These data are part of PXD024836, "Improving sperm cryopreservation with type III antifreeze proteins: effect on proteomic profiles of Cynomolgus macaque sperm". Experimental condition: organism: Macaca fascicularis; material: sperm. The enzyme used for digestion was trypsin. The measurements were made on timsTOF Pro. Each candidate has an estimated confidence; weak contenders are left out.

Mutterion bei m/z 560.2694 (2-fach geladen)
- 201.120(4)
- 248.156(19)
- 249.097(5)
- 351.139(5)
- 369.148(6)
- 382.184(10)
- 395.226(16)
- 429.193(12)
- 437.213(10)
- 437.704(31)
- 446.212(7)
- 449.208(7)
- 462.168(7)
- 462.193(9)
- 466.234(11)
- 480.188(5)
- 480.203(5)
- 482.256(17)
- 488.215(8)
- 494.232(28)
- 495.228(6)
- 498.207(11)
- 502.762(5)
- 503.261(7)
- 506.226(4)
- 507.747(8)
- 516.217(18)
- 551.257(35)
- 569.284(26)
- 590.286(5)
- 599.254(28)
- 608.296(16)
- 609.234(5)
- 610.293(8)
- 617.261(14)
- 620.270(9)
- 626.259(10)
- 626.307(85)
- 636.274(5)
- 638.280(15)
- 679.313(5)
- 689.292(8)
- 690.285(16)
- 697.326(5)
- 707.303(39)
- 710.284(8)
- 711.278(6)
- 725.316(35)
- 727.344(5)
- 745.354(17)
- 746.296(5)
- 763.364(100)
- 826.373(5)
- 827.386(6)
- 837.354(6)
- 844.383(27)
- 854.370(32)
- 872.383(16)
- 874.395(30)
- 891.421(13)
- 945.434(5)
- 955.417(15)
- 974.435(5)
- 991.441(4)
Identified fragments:
ion	m/z
a2	201.12
y2	248.16
internal HGSS	369.15
y7(2+)	382.18
y3	395.23
y8-18(2+)	437.21
y8-17(2+)	437.70
y8(2+)	446.21
a4	466.23
y4	482.26
b4	494.23
y9(2+)	502.76
b5	551.26
y5	569.28
y6-18	608.30
b6-18	620.27
y6	626.31
b6	638.28
b7-18	707.30
b7	725.32
y7-18	745.35
y7	763.36
a8	844.38
b8-18	854.37
b8	872.38
y8-17	874.40
y8	891.42
b9-18	955.42
Ranked matches:
1. DLQHGSSFTK (prob. 99%)
Mods: none
Molecular formula: C48H74N14O17
Mass error: -10.2 ppm
Share of listed intensity explained: 71%
Cleavages seen: 8 of 9
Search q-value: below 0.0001
Precursor neutral mass: 1118.524 Da
Specificity: one end was not made by the enzyme
Stretches of unproven order: T9-K10